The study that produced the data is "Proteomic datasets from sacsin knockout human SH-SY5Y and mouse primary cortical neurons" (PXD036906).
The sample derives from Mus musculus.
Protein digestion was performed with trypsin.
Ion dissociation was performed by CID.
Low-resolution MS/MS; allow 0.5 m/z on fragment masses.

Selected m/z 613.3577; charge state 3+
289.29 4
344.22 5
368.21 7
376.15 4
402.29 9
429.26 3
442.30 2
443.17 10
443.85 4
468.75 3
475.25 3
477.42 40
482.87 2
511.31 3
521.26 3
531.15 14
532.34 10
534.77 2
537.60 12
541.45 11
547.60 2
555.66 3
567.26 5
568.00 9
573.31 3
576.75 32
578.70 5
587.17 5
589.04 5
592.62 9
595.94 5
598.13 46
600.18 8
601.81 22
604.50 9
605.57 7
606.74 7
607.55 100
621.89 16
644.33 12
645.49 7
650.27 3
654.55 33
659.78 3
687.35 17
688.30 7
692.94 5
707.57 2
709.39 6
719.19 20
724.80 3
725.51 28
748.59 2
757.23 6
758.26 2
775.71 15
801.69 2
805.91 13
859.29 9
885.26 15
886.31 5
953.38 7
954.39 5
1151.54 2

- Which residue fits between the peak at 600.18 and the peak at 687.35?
  Difference 87.17, in line with serine (S) (residue mass 87.03).

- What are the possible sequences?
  {"[+229.1629]-EQLSPTPVLLEINR": "99%"}

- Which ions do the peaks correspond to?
  * 607.55 = precursor-H2O(3+)
* 598.13 = b9(2+)
* 477.42 = y8(2+)
* 654.55 = b10(2+)
* 576.75 = y10(2+)
* 719.19 = b11(2+)
* 687.35 = b4
* 775.71 = b12(2+)
* 885.26 = b6
* 531.15 = y4
* 644.33 = y5
* 541.45 = b8(2+)
* 443.17 = b6(2+)
* 402.29 = y3
* 600.18 = b3
* 688.30 = b4 13C
* 953.38 = y8
* 757.23 = y6
* 954.39 = y8 13C
* 886.31 = b6 13C
* 758.26 = y6 13C
* 1151.54 = y10